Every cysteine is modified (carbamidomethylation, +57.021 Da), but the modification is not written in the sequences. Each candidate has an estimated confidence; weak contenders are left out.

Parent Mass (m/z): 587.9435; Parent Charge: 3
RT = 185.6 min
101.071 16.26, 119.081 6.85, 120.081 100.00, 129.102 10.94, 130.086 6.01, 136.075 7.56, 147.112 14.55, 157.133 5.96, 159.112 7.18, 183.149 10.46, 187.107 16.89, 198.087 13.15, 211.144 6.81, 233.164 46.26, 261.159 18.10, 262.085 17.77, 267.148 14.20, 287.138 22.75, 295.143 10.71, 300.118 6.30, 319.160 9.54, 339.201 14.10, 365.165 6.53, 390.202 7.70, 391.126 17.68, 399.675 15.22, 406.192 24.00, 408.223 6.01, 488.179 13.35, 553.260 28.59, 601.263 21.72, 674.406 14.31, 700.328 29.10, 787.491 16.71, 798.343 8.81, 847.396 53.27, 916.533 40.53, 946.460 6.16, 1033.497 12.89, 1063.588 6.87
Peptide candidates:
1. TCEPIQSVFFFSGDK (almost certain)
Modifications: only the fixed ones | Formula: C80H116N18O25S | Calculated mass: 1760.8080 Da | Bonds covered: 12 of 14 | Protein match: Vitronectin (VTN, P04004) | Position in protein: 429-443 | Organism: Homo sapiens | Residues whose order the peaks leave open: T1-C2, G13-D14
Fragment ions:
101.071 16.26 [immonium Q], 119.081 6.85 [?], 120.081 100.00 [immonium F], 129.102 10.94 [y1-H2O], 130.086 6.01 [y1-NH3], 136.075 7.56 [?], 147.112 14.55 [y1], 157.133 5.96 [?], 159.112 7.18 [int. SV-CO], 183.149 10.46 [int. PI-CO], 187.107 16.89 [int. SV], 198.087 13.15 [?], 211.144 6.81 [int. PI], 233.164 46.26 [?], 261.159 18.10 [?], 262.085 17.77 [b2], 267.148 14.20 [int. FF-CO], 287.138 22.75 [?], 295.143 10.71 [int. FF], 300.118 6.30 [?], 319.160 9.54 [y3], 339.201 14.10 [int. PIQ], 365.165 6.53 [?], 390.202 7.70 [?], 391.126 17.68 [b3], 399.675 15.22 [?], 406.192 24.00 [y4], 408.223 6.01 [?], 488.179 13.35 [b4], 553.260 28.59 [y5], 601.263 21.72 [b5], 674.406 14.31 [?], 700.328 29.10 [y6], 787.491 16.71 [?], 798.343 8.81 [b7-H2O], 847.396 53.27 [y7], 916.533 40.53 [?], 946.460 6.16 [y8], 1033.497 12.89 [y9], 1063.588 6.87 [?]

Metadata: Species sampled: Homo sapiens. Sample conditions: material: colorectal tissue, microdissected cells (FFPE); clinical group: cancer. Ion dissociation was performed by HCD.